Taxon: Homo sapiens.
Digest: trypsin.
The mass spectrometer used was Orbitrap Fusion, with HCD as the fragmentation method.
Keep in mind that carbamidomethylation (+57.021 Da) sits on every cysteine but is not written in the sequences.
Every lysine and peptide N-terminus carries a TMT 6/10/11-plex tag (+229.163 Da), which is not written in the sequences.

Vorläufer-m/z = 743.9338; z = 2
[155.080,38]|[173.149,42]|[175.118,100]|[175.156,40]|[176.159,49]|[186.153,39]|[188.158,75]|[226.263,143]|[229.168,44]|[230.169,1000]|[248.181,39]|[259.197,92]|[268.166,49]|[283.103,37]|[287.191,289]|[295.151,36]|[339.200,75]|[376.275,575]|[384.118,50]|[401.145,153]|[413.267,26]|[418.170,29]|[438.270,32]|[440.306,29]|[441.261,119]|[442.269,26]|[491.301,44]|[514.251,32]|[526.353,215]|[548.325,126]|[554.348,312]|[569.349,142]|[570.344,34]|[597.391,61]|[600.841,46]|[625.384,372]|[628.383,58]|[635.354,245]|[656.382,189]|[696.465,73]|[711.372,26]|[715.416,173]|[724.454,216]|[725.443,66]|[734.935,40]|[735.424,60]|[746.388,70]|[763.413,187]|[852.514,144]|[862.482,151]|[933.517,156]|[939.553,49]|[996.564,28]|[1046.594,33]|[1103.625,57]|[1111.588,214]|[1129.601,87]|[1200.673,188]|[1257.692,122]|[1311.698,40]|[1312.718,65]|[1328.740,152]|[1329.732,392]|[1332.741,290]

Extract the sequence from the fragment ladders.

Precursor m/z 743.9338 at 2+ works out to 1485.853 Da neutral mass.

y series, C-terminal residue first, counted from water plus a proton (19.018):
y1 376.275: +357.257 = K(+229.16)
y2 491.301: +115.026 = D
y3 548.325: +57.024 = G
y4 635.354: +87.029 = S
y5 763.413: +128.059 = Q
y6 862.482: +99.069 = V
y7 933.517: +71.035 = A
y8 1046.594: +113.077 = L/I
y9 1103.625: +57.031 = G
y10 1200.673: +97.048 = P
Last y ion to whole peptide (MH+): 286.19 = G with the terminal +229.16

For the b series, read from the N-terminus and start from a proton (1.007):
b1 287.191: +286.184 = G with the terminal +229.16
b3 441.261: +154.070 = perhaps G + P (order unknown)
b4 554.348: +113.087 = L/I
b5 625.384: +71.036 = A
b6 724.454: +99.070 = V
b7 852.514: +128.060 = Q
b9 996.564: +144.050 = perhaps G + S (order unknown)
b10 1111.588: +115.024 = D
What is left from the last b ion to MH+ less water: 357.26 = K(+229.16)

It matches GPGLAVQSGDK, which is 1485.856 Da by calculation. The masses do not tell L from I, so that choice is not read from the ladders.

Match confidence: 0.99
Peak assignments: int PG (155.080); intact tag (230.169); a1 (259.197); int PGL (268.166); b1 (287.191); int PGLA (339.200); y1 (376.275); a3 (413.267); int PGLAV (438.270); b3 (441.261); y2 (491.301); a4 (526.353); y3 (548.325); b4 (554.348); a5 (597.391); y10++ (600.841); b5 (625.384); y4 (635.354); b6 (724.454); prec-H2O++ (734.935); prec-NH3++ (735.424); y5-NH3 (746.388); y5 (763.413); b7 (852.514); y6 (862.482); y7 (933.517); b9 (996.564); y8 (1046.594); y9 (1103.625); b10 (1111.588); y10 (1200.673)